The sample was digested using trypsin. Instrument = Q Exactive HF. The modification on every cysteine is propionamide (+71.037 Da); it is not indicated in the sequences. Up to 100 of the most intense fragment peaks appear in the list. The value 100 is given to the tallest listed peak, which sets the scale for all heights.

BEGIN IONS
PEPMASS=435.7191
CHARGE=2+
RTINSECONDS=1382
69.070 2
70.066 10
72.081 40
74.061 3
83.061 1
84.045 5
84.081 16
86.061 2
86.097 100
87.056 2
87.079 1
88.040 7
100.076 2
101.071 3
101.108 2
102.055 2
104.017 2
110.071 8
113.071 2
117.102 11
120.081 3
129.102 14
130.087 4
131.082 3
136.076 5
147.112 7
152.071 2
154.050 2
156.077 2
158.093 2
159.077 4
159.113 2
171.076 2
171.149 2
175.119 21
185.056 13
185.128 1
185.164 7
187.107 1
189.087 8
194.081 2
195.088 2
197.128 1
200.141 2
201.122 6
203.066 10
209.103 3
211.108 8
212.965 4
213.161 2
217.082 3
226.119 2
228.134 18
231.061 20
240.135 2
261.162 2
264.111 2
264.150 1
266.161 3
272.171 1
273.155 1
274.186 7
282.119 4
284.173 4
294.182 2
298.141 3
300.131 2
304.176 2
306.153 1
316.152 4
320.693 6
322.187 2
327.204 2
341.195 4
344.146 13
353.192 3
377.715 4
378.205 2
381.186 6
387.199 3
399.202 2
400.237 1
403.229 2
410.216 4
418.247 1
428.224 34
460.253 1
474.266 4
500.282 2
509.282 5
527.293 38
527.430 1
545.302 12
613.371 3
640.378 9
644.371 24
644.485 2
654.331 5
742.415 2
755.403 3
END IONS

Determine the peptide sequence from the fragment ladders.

The precursor sits at m/z 435.7191 with charge 2+, so the neutral mass is 869.424 Da.

Start at 19.018 (water plus a proton) and follow the y series from the C-terminus:
y1 147.112: +128.094 = K
y2 284.173: +137.061 = H
y3 341.195: +57.022 = G
y4 428.224: +87.029 = S
y5 527.293: +99.069 = V
y6 640.378: +113.085 = L/I
y7 755.403: +115.025 = D
From: last y ion; to: whole peptide (MH+); difference: 115.03 = D

b series, reading in from the N-terminus, initial value a proton (1.007):
b2 231.061: +230.054 = maybe D + D
b3 344.146: +113.085 = L/I

We match the spectrum to DDIVSGHK, calculated mass 869.424 Da. Caveat: nothing in these steps tells L from I.

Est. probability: 99%
Matched peaks: 72.08 Imm-V, 84.08 Imm-K-NH3, 86.10 Imm-L/I, 88.04 a1, 101.11 Imm-K, 110.07 Imm-H, 129.10 y1-H2O, 130.09 y1-NH3, 147.11 y1, 159.11 internal VS-CO, 185.16 internal IV-CO, 187.11 internal VS, 195.09 internal GH, 203.07 a2, 213.16 internal IV, 231.06 b2, 264.11 internal SGH-H2O, 264.15 y5^2+, 266.16 y2-H2O, 282.12 internal SGH, 284.17 y2, 316.15 a3, 320.69 y6^2+, 341.20 y3, 344.15 b3, 378.21 y7^2+, 381.19 internal VSGH, 410.22 y4-H2O, 428.22 y4, 509.28 y5-H2O, 527.29 y5, 640.38 y6, 755.40 y7